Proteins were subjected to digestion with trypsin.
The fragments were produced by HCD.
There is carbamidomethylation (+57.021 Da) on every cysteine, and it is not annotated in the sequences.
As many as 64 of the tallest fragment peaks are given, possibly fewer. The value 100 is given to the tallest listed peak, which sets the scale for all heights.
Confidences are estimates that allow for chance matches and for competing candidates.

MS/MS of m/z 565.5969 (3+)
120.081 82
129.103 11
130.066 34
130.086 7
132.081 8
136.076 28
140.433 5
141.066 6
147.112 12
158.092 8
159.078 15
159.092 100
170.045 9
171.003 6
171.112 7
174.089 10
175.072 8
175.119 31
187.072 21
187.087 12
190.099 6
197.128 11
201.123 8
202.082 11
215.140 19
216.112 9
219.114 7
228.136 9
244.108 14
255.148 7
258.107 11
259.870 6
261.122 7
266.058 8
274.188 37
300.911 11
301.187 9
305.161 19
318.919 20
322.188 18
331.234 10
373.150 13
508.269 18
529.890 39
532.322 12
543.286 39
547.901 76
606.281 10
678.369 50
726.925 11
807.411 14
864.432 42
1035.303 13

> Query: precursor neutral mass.
Taking the proton mass 1.00728 off the m/z and then multiplying by 3 gives 1693.769 Da.

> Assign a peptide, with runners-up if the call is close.
NSWGEAWGELGWFR
Estimated confidence: 0.99

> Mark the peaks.
159.092: Imm-W, 120.081: Imm-F, 678.369: y5, 864.432: y7, 175.119: y1, 305.161: y2-NH3, 508.269: y3, 322.188: y2, 807.411: y6, 373.150: internal WGE, 202.082: b2, 258.107: internal GEA, 174.089: a2, 158.092: y1-NH3